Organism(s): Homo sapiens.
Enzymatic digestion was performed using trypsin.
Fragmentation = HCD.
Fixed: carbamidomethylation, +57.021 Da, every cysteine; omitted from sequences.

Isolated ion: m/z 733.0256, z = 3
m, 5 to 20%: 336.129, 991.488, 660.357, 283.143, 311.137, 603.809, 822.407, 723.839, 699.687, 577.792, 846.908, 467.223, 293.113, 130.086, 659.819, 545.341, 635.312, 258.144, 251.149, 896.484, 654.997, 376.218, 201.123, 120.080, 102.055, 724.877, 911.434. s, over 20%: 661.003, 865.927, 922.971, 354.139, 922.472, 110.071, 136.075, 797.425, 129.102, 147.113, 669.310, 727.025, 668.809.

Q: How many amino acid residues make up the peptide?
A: 19 residues in total.

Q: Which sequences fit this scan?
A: SEHLSVRPQTALEEN(+0.98)ETQK (prob. 99%)

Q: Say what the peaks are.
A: immonium E = 102.055 | immonium H = 110.071 | y1-H2O = 129.102 | y1-NH3 = 130.086 | y1 = 147.113 | int LS = 201.123 | int HL = 251.149 | y2-NH3 = 258.144 | b3-H2O = 336.129 | b3 = 354.139 | y3 = 376.218 | b4 = 467.223 | b11²⁺ = 603.809 | b6-H2O = 635.312 | b12²⁺ = 660.357 | y17³⁺ = 661.003 | b13²⁺ = 724.877 | precursor-H2O³⁺ = 727.025 | y14²⁺ = 822.407 | b15²⁺ = 846.908 | y15²⁺ = 865.927 | b16²⁺ = 911.434 | y16²⁺ = 922.472 | y16²⁺+i = 922.971